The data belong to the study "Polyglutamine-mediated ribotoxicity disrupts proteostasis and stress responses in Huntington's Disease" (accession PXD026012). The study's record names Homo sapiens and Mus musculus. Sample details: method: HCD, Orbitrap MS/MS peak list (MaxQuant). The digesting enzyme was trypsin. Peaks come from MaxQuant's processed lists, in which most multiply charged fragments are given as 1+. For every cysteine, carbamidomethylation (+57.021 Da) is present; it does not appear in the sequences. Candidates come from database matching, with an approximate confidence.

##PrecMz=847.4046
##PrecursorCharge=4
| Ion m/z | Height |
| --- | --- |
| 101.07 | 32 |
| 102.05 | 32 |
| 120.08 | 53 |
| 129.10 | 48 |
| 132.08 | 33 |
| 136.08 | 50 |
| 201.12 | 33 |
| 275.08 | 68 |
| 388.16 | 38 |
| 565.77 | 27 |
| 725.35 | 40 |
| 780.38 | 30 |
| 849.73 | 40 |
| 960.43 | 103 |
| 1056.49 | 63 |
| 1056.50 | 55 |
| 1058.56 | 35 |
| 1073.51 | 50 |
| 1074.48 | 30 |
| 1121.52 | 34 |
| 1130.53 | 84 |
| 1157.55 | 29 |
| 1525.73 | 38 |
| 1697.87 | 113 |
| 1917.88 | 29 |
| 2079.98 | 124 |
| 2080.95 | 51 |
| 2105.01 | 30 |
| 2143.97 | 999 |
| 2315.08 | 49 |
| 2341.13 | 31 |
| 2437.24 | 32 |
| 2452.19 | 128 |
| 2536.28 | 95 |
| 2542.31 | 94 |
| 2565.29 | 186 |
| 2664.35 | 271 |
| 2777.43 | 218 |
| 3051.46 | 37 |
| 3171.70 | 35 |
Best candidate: LM(ox)DLDVEQLGIPEQEYSCVIKM(ox)PSGEFAR
Probability: 60%
Alternative assignments: none found
Peak annotations: {"imm. Q": 101.07, "imm. E": 102.05, "imm. F": 120.08, "imm. Y": 136.08, "b8": 960.43, "b9-NH3": 1056.49, "b9": 1073.51, "b10": 1130.53, "y16": 1917.88, "y18-CH4SO": 2079.98, "y18": 2143.97}